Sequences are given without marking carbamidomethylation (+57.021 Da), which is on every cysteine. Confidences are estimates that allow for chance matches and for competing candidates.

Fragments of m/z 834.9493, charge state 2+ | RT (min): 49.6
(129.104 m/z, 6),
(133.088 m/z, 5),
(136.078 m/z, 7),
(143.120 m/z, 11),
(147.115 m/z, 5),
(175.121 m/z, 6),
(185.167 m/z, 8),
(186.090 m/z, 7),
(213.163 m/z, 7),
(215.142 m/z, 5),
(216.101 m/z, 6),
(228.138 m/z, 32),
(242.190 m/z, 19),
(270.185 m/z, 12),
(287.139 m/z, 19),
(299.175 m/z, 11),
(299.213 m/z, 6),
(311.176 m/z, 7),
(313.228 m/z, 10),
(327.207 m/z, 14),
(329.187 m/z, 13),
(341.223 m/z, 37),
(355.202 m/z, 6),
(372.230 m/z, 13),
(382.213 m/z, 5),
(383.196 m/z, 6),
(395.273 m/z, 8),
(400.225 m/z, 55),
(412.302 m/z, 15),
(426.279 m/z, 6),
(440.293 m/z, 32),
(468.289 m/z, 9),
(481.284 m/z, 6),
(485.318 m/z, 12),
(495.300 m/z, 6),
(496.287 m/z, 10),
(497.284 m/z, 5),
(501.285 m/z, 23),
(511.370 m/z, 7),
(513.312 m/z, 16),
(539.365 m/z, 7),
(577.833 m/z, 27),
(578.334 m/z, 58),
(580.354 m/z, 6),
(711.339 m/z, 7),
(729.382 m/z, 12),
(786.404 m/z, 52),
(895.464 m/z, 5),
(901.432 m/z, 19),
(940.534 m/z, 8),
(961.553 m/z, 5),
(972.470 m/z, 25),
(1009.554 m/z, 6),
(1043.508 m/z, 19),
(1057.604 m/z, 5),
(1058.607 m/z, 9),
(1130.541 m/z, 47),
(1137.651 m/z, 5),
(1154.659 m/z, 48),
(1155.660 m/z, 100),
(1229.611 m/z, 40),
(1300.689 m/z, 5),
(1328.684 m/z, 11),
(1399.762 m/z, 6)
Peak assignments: 175.121 (y1), 228.138 (b3), 313.228 (a4), 329.187 (internal-VSAA), 341.223 (b4), 440.293 (b5), 501.285 (y4), 511.370 (a6), 539.365 (b6), 729.382 (y6), 786.404 (y7), 901.432 (y8), 972.470 (y9), 1043.508 (y10), 1130.541 (y11), 1229.611 (y12), 1328.684 (y13)
Call: GGILVVSAADGPMPQTR, 99%
Mods: none | Formula: C71H121N21O23S | Mass error: +10.5 ppm | Intensity explained: 38% | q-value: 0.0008 | Protein match: Elongation factor Tu (tuf, A0A1D2KGU1) | Measured neutral mass: 1667.884 Da

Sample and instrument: Sample conditions: material: bacterial cells; medium: meat simulation medium; time: exponential growth phase. The protein sample was treated with trypsin for digestion. Measured on Q Exactive HF-X (HCD).